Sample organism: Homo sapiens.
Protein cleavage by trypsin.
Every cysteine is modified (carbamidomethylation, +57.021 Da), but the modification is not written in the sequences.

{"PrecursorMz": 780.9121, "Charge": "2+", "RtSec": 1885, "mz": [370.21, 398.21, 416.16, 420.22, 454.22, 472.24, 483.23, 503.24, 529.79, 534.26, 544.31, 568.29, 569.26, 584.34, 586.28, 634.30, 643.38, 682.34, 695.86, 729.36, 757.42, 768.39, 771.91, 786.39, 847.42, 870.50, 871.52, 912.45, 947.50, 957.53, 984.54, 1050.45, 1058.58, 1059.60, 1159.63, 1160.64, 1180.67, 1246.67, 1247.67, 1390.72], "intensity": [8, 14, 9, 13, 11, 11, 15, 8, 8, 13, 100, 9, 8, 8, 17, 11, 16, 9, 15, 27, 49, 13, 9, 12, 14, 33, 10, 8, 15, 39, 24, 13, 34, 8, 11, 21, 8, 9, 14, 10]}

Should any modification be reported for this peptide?
No, none.

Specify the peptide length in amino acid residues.
It has 17 residues.

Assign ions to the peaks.
544.31 -> y6, 757.42 -> y8, 957.53 -> y10, 1058.58 -> y11, 870.50 -> y9, 586.28 -> b7-H2O, 643.38 -> y7, 695.86 -> y15++, 1247.67 -> y13 M+1, 786.39 -> b9-H2O, 1159.63 -> y12, 1390.72 -> y15, 1246.67 -> y13, 771.91 -> p-H2O++, 529.79 -> y11++, 503.24 -> b6, 370.21 -> y8-H2O++

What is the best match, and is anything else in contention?
* AVGSSTTSINVPAAASK - 0.99

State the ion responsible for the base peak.
m/z 544.31, ion y6, the last 6 residues (PAAASK), charge 1+.

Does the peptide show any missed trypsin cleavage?
Zero missed sites.

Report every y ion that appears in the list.
y6, y7, y8, y9, y10, y11, y12, y13 and y15.